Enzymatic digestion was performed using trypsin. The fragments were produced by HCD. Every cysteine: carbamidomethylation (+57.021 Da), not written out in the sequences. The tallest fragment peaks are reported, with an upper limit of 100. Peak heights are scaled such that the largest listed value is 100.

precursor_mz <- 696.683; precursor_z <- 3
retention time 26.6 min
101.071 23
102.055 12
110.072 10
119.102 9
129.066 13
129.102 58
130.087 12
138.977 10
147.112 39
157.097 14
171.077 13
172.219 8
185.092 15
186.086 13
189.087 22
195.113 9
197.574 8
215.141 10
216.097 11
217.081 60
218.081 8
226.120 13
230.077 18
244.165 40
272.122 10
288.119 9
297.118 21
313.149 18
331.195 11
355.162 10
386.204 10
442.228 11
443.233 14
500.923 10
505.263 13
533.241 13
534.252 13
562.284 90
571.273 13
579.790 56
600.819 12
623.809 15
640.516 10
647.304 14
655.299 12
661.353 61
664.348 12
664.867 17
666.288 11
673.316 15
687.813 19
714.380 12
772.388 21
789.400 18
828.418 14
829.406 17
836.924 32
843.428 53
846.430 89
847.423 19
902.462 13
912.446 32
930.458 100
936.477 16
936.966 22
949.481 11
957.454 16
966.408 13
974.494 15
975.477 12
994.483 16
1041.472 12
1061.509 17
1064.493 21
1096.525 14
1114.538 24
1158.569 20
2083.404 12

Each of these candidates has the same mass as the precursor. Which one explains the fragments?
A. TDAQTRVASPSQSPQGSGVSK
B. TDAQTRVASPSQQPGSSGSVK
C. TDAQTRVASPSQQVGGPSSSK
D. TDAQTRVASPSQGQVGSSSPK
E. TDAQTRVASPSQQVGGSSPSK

(D)

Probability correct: 0.99
Fragment ions: 101.071 -> imm(Q), 129.102 -> y1-H2O, 130.087 -> y1-NH3, 147.112 -> y1, 157.097 -> y3-H2O^2, 185.092 -> internal-SP, 186.086 -> internal-QG, 189.087 -> a2, 216.097 -> internal-SQ, 217.081 -> b2, 244.165 -> y2, 272.122 -> internal-SPS, 288.119 -> b3, 313.149 -> internal-PSQ, 331.195 -> y3, 386.204 -> y8-H2O^2, 505.263 -> y5, 562.284 -> y6, 571.273 -> y12-NH3^2, 579.790 -> y12^2, 661.353 -> y7, 673.316 -> b6, 772.388 -> b7, 789.400 -> y8, 828.418 -> y9-H2O, 829.406 -> y9-NH3, 836.924 -> y17^2, 843.428 -> b8, 846.430 -> y9, 902.462 -> a9, 912.446 -> b9-H2O, 930.458 -> b9, 936.477 -> y19^2, 957.454 -> y10-NH3, 974.494 -> y10, 1061.509 -> y11, 1096.525 -> b11-H2O, 1114.538 -> b11, 1158.569 -> y12